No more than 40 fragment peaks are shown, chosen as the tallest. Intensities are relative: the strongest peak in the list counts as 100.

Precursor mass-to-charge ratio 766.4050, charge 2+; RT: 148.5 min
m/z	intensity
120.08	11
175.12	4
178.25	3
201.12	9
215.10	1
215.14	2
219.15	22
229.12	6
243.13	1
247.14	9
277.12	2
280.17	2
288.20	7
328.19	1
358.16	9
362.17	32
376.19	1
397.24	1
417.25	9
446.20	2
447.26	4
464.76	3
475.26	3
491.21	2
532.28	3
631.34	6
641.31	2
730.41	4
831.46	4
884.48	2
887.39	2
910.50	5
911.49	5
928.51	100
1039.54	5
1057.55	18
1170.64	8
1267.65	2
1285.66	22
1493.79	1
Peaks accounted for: y1 at 175.12, y2 at 288.20, y3 at 417.25, y4 at 532.28, y5 at 631.34, y6 at 730.41, y7 at 831.46, y8 at 928.51, y8(2+) at 464.76, y9 at 1057.55, y10 at 1170.64, y11 at 1285.66, b2 at 247.14, b3 at 362.17, b4 at 475.26, y8-H2O at 910.50, y8-NH3 at 911.49, y9-H2O at 1039.54, y11-H2O at 1267.65, a2 at 219.15, a4 at 447.26, int(TV) at 201.12, int(VD) at 215.10, int(LE-CO) at 215.14, int(DL) at 229.12, int(LE) at 243.13, int(VDL) at 328.19, int(DLE) at 358.16, int(PTVVDE) at 641.31, imm(F) at 120.08
Proposed sequence: FVDLEPTVVDEIR, secure
Modified residues: none
Molecular formula: C69H110N16O23
Theoretical neutral mass: 1530.7930 Da
Precursor mass error: +1.6 ppm

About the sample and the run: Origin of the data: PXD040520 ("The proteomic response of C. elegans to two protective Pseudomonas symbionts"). The sample originates from Caenorhabditis elegans. Sample details: material: whole body; genotype: wild type; treatment: Pseudomonas lurida MYb11; time: 12 h post L4 (young adult); medium: peptone-free medium plates. Proteins were cut into peptides with trypsin. The mass spectrometer used was Orbitrap Fusion Lumos, with HCD as the fragmentation method.